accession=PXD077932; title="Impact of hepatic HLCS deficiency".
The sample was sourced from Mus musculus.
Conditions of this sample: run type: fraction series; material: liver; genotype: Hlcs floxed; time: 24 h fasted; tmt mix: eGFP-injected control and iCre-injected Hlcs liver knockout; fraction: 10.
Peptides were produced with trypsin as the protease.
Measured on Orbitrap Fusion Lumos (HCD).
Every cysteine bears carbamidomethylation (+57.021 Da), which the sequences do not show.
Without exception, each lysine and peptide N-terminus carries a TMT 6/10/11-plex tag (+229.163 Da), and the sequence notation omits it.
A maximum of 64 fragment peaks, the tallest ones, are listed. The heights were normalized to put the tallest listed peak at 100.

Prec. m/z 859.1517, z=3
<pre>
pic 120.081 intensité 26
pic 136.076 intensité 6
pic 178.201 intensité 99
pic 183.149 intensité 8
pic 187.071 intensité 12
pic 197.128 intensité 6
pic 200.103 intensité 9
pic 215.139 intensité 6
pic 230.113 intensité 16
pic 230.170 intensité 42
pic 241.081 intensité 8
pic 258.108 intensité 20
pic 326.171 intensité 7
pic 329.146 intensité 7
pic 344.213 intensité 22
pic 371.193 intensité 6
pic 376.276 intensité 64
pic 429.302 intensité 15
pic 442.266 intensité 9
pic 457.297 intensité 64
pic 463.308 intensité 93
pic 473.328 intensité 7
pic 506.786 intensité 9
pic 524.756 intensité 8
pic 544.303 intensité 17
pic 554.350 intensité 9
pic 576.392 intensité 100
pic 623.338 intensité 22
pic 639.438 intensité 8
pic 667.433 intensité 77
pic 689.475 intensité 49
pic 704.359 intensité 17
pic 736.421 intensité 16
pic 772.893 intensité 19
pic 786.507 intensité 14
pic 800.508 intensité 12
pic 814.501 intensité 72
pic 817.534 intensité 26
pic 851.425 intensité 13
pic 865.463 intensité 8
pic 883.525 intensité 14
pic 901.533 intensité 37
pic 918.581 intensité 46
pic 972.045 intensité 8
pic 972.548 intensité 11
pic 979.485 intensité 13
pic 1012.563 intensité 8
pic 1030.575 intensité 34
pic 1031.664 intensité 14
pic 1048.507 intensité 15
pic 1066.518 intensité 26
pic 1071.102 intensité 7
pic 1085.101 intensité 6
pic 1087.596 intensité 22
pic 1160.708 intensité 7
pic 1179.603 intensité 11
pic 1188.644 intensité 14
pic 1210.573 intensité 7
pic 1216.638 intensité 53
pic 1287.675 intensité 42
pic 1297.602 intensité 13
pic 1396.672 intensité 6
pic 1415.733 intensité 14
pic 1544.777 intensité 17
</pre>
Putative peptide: NLPLFSEGEAQELTQILSK (very high, 99%)
Molecular formula: C110[13C]8H193N25[15N]2O36
Calculated mass: 2574.4311 Da
Bonds covered: 18 of 18
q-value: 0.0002
From protein: Synaptosomal-associated protein 47 (Snap47, Q8R570)
Residues: 351-369
Species: Mus musculus
Neutral mass: 2574.433 Da
Order not shown by the fragments: none
Peak identities: 376.28 -> y1, 463.31 -> y2, 576.39 -> y3, 689.48 -> y4, 817.53 -> y5, 918.58 -> y6, 1031.66 -> y7, 1160.71 -> y8, 344.21 -> b1, 457.30 -> b2, 554.35 -> b3, 667.43 -> b4, 814.50 -> b5, 901.53 -> b6, 1030.58 -> b7, 1087.60 -> b8, 1216.64 -> b9, 1287.68 -> b10, 1415.73 -> b11, 1544.78 -> b12, 800.51 -> y5-17, 883.53 -> b6-18, 1012.56 -> b7-18, 429.30 -> a2, 639.44 -> a4, 786.51 -> a5, 1188.64 -> a9, 187.07 -> internal EG, 197.13 -> internal LT-18, 200.10 -> internal AQ, 215.14 -> internal LT, 230.11 -> internal TQ, 258.11 -> internal QE, 329.15 -> internal EAQ, 371.19 -> internal QEL, 442.27 -> internal QILS, 120.08 -> imm F, 230.17 -> cleaved tag